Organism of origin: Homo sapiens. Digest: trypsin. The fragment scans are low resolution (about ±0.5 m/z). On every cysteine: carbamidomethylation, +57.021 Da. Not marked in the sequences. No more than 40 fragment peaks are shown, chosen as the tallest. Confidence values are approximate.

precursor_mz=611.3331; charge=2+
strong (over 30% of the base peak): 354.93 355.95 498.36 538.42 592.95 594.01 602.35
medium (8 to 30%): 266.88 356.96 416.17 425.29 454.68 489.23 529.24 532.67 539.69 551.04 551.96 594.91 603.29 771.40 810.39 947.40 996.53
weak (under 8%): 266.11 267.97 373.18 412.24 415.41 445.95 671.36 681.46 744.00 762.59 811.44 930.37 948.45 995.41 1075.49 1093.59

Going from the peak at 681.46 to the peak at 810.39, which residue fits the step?
Measured gap 128.93 versus residue mass 129.04: a match to glutamate (E).

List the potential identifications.
ILSHTEEHKK
Certainty: 99%

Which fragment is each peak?
412.24 = y3 | 454.68 = y7²⁺ | 489.23 = y8-H2O²⁺ | 498.36 = y8²⁺ | 538.42 = b9²⁺ | 602.35 = parent-H2O²⁺ | 681.46 = b6 | 771.40 = y6 | 810.39 = b7 | 811.44 = b7 13C | 930.37 = b8-NH3 | 947.40 = b8 | 948.45 = b8 13C | 995.41 = y8 | 1075.49 = b9

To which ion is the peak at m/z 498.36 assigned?
Identity of m/z 498.36: y8²⁺ - the last 8 residues (SHTEEHKK), charge 2+.

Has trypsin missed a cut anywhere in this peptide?
Missed after K9; count 1.

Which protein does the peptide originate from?
Very-long-chain (3R)-3-hydroxyacyl-CoA dehydratase 2 (HACD2, Q6Y1H2), residues 243 to 252.